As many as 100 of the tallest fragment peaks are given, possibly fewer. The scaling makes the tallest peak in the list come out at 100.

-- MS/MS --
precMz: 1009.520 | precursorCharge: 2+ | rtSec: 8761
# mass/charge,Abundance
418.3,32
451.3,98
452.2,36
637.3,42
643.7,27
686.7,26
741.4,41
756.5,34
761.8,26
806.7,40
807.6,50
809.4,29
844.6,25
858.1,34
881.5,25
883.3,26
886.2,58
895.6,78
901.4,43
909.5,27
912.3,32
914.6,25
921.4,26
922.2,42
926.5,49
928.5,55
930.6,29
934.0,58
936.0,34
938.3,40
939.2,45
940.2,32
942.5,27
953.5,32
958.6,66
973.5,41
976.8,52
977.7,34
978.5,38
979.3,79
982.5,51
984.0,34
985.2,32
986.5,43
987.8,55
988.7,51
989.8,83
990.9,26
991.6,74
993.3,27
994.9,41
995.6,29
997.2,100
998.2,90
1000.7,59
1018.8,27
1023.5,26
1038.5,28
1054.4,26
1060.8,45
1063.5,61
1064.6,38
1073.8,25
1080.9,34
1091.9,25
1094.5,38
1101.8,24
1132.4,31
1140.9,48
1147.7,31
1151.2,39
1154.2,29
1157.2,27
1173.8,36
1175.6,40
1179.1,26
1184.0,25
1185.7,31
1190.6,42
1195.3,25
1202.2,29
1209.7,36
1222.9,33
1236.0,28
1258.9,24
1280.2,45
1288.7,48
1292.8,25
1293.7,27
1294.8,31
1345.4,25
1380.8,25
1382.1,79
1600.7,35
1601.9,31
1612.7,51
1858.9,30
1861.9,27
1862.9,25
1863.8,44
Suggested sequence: (+304.21)-IMQQFQELSAEFSR [weak]
Matched peaks:
418.3 → b1
809.4 → y7
921.4 → y8-17
938.3 → y8
1000.7 → p-18^2
1209.7 → b7
1600.7 → y13

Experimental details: This sample is of Homo sapiens origin. Sample conditions: strain: HEK293A; material: cells; extract: streptavidin pulldown of biotinylated proteins; multiplexed conditions: Galphaq(Q209L)-TurboID, Galphaq(wild type)-TurboID, TurboID-CaaX control. Digestion protease: trypsin. The instrument was Orbitrap Fusion, and the fragmentation method was CID. MS2 resolution: low (0.5 m/z tolerance).